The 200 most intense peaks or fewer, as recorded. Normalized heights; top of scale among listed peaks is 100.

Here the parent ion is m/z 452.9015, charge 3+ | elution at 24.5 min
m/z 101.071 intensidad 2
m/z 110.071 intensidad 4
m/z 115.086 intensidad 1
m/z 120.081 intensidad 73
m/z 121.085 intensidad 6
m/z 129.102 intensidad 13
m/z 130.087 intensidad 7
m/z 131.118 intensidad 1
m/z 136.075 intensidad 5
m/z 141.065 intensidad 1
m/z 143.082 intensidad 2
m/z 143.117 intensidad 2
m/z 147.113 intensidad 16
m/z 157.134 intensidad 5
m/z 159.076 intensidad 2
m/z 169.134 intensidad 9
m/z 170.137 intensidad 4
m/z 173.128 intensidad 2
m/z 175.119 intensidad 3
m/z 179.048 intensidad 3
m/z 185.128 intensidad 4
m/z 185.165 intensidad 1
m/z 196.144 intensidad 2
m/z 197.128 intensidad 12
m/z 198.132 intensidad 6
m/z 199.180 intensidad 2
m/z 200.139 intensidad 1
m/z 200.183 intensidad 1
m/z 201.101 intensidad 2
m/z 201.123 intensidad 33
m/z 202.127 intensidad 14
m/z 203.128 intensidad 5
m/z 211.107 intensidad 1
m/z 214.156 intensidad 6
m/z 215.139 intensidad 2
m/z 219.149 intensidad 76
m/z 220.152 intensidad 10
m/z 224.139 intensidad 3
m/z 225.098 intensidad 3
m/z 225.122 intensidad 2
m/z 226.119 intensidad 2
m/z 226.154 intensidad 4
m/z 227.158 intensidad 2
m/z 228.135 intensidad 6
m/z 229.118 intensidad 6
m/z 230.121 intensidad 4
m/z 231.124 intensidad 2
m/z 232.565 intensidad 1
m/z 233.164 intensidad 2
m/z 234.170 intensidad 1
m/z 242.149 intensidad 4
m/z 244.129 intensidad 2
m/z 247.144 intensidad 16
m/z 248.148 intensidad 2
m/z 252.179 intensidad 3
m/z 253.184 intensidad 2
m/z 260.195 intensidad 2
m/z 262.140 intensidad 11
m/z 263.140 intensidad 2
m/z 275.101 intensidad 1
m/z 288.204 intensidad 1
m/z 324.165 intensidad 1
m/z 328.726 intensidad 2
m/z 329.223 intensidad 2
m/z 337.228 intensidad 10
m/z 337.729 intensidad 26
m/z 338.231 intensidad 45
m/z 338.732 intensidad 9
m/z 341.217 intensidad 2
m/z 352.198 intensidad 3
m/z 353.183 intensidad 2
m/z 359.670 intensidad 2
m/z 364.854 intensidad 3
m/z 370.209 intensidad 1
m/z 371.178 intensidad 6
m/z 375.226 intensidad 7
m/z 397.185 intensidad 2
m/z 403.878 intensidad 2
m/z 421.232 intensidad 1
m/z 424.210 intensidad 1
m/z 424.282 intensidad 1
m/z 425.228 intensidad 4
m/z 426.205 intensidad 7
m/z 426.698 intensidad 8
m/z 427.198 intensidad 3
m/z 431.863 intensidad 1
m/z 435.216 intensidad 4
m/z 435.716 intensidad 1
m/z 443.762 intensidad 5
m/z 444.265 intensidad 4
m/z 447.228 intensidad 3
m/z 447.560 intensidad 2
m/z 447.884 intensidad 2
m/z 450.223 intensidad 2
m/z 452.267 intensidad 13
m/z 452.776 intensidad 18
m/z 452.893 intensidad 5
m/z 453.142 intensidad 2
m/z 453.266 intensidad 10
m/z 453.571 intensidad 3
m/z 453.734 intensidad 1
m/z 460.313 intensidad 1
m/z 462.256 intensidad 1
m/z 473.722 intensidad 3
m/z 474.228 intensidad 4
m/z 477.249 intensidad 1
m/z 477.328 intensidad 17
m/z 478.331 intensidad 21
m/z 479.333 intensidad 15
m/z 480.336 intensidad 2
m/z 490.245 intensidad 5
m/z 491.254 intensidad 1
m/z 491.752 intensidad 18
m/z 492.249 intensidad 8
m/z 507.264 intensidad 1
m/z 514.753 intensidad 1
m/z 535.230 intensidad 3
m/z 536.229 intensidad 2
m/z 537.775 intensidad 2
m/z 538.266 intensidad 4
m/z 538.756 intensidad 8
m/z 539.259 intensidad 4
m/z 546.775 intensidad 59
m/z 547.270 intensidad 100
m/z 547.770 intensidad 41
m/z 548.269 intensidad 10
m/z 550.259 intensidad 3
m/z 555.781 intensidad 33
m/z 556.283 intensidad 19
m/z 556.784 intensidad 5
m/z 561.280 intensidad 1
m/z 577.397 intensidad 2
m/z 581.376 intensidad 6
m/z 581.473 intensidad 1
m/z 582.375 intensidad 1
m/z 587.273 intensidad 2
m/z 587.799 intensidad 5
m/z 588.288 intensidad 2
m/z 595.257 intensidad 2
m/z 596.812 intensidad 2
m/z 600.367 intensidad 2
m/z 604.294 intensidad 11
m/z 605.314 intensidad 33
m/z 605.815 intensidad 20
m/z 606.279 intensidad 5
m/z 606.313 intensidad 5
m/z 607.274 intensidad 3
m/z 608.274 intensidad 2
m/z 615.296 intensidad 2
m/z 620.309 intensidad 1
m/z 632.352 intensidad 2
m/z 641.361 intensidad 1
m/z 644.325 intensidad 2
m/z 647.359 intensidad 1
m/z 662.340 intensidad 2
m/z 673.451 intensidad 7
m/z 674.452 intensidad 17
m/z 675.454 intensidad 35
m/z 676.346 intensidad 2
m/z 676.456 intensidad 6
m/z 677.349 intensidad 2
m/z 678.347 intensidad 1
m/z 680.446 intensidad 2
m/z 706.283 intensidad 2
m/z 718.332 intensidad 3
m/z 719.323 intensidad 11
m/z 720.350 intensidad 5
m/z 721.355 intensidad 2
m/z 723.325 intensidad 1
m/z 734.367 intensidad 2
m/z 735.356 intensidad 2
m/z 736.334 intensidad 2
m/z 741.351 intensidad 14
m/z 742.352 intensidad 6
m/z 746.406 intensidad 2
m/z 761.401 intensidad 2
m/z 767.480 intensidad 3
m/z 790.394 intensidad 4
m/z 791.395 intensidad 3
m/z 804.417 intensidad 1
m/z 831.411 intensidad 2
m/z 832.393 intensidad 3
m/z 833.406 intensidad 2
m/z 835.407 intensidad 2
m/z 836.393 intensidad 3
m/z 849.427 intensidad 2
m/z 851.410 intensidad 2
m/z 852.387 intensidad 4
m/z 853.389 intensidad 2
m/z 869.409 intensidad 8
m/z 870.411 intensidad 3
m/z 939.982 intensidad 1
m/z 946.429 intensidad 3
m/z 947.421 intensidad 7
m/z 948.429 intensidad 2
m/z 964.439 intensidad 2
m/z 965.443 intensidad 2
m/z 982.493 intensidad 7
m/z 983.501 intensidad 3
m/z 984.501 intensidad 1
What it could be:
- FVQLQHNDIDK (prob. 99%)
Modifications: none; Calculated mass: 1355.6834 Da; Precursor error: -0.5 ppm; Matched intensity: 57%; Residues the ladder does not order: none
Assigned peaks: imm. Q = 101.07; imm. H = 110.07; imm. F = 120.08; imm. F M+1 = 121.09; y1-H2O = 129.10; y1-NH3 = 130.09; y1 = 147.11; internal VQ-CO = 200.14; internal DI-CO = 201.12; internal QL-CO = 214.16; a2 = 219.15; a2 M+1 = 220.15; internal VQ = 228.14; internal DI = 229.12; internal QL = 242.15; y2-H2O = 244.13; b2 = 247.14; b2 M+1 = 248.15; y2 = 262.14; y2 M+1 = 263.14; internal VQL = 341.22; internal QLQ = 370.21; y6^2 = 371.18; y3 = 375.23; y10^3 = 403.88; b7-H2O^2 = 425.23; y7-H2O^2 = 426.21; y7-NH3^2 = 426.70; y7-NH3^2 M+1 = 427.20; y7^2 = 435.22; y7^2 M+1 = 435.72; precursor-NH3^3 = 447.23; precursor-NH3^3 M+1 = 447.56; y4 = 490.25; y8^2 = 491.75; y8^2 M+1 = 492.25; internal QLQH = 507.26; y9-H2O^2 = 546.78; y9-NH3^2 = 547.27; y9-NH3^2 M+1 = 547.77; y9-NH3^2 M+2 = 548.27; y9^2 = 555.78; y9^2 M+1 = 556.28; y9^2 M+2 = 556.78; y5-NH3 = 587.27; y10-NH3^2 = 596.81; y5 = 604.29; y10^2 = 605.31; y10^2 M+1 = 605.82; y10^2 M+2 = 606.31; y6 = 741.35; y6 M+1 = 742.35; b7-H2O = 849.43; y7-H2O = 851.41; y7-NH3 = 852.39; y7-NH3 M+1 = 853.39; y7 = 869.41; y7 M+1 = 870.41; b8-NH3 = 965.44; b8 = 982.49; b8 M+1 = 983.50; b8 M+2 = 984.50

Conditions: Sample conditions: run type: standard. Note that fragmentation was by HCD. Origin: chemical peptide synthesis.